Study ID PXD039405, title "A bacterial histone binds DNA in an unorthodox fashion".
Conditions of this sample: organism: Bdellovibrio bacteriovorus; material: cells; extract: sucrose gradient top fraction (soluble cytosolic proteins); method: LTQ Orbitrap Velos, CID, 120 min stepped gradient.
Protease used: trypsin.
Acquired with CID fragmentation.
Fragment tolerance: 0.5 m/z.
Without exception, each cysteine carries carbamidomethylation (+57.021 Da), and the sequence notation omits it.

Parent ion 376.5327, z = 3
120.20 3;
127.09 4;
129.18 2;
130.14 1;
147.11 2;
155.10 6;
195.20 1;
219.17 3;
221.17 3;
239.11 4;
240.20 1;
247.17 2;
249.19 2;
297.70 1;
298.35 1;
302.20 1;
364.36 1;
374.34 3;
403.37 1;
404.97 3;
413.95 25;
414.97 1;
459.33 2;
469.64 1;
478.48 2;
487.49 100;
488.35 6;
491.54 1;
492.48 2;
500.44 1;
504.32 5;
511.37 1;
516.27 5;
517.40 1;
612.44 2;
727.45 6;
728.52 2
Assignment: GPFVDTHVQK
Probability: 0.99
Modified residues: none
Elemental formula: C51H78N14O15
Intensity explained: 75%
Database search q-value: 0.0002
Precursor neutral mass: 1126.576 Da
Order not fixed by the main ion series: G1-P2, T6-H7, V8-K10
Explained peaks:
imm(F)	120.20
a2+	127.09
b2+	155.10
y3+	374.34
y7++	413.95
y8-H2O++	478.48
y8++	487.49
b5+	516.27
b5+ iso1	517.40
y6+	727.45
y6+ iso1	728.52